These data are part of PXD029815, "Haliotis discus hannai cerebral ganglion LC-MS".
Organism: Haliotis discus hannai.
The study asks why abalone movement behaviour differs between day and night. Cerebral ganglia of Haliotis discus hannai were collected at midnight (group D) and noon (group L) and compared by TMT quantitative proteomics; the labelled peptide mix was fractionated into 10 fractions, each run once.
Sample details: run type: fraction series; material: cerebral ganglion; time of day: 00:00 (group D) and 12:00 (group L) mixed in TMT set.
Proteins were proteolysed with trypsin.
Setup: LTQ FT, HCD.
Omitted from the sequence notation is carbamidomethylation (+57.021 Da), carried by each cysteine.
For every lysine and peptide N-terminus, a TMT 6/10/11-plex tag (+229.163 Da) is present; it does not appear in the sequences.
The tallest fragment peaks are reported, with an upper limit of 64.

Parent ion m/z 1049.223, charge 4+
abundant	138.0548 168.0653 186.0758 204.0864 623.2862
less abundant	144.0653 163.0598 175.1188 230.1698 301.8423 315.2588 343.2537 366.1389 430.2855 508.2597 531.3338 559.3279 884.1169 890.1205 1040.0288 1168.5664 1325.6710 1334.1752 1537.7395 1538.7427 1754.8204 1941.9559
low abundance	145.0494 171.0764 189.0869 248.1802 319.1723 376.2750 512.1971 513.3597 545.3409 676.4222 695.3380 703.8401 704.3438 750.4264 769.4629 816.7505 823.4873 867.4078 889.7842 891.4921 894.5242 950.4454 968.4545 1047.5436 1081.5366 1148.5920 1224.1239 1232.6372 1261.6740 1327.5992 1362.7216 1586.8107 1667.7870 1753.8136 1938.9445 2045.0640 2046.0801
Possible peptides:
1. YDDPFTISHTLTANN(HexNAc3Hex6Fuc1)GTVLR with an M+2 precursor (good, 90%)
Modified residues: an N-glycan of composition HexNAc3Hex6Fuc1 on N15
Molecular formula: C172[13C]4H280N31[15N]O84
Monoisotopic mass: 4190.8727 Da
Share of listed intensity explained: 66%
Protein match: Hemocyanin type 2 (A0A7R6MNQ8)
Position in protein: 2017-2036
Neutral mass: 4192.863 Da (M+2 peak)
Assignments: 175.1188 y1 +R; 545.3409 y5; 508.2597 b2 +YD; 623.2862 b3 +D; 867.4078 b5 +PF; 968.4545 b6 +T; 1081.5366 b7 +I; 1168.5664 b8 +S; 703.8401 b10(2+) +HT; 950.4454 b6-H2O; 138.0548 HexNAc fragment oxonium; 144.0653 HexNAc fragment oxonium; 168.0653 HexNAc-2H2O oxonium; 186.0758 HexNAc-H2O oxonium; 204.0864 HexNAc oxonium; 366.1389 HexHexNAc oxonium; 512.1971 HexHexNAcFuc oxonium; 889.7842 Y1(3+); 1232.6372 Y0(2+); 1334.1752 Y1(2+); 230.1698 tag ion; 704.3438 b10(2+) iso1; 890.1205 Y1(3+) iso1